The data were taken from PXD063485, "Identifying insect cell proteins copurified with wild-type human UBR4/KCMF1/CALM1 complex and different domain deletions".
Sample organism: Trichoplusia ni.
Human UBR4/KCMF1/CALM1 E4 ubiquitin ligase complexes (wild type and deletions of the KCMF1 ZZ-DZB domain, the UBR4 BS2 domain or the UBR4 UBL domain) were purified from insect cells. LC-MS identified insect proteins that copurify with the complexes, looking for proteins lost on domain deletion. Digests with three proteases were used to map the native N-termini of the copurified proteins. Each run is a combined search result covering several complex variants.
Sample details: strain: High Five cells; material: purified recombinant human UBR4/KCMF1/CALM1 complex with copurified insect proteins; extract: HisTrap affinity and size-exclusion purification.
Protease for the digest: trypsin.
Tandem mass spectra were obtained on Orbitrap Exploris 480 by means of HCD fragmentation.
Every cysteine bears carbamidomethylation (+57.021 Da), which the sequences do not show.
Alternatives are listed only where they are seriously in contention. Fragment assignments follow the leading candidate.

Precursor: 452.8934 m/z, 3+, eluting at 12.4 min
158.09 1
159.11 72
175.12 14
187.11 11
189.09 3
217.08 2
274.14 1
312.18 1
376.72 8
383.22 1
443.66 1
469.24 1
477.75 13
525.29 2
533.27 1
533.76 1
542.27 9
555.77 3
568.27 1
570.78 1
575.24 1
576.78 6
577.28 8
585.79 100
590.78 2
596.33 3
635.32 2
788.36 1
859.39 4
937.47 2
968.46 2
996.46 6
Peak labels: 175.12 -> y1 +R, 312.18 -> y2 +H, 383.22 -> y3 +A, 525.29 -> y5 +AA, 596.33 -> y6 +A, 376.72 -> y7++ +R, 477.75 -> y9++ +SD, 542.27 -> y10++ +E, 585.79 -> y11++ +S, 635.32 -> y12++ +V, 187.11 -> b2 +SV, 274.14 -> b3 +S, 158.09 -> y1-NH3, 937.47 -> y9-NH3, 469.24 -> y9-NH3++, 533.27 -> y10-H2O++, 533.76 -> y10-NH3++, 576.78 -> y11-H2O++, 577.28 -> y11-NH3++, 159.11 -> a2, 189.09 -> int SE-CO, 217.08 -> int SE
Ranking:
  SVSESDRAAAAHR [very high, 99%]
Modifications: none
Intensity explained: 92%
Precursor neutral mass: 1355.658 Da
Order not fixed by the main ion series: S5-D6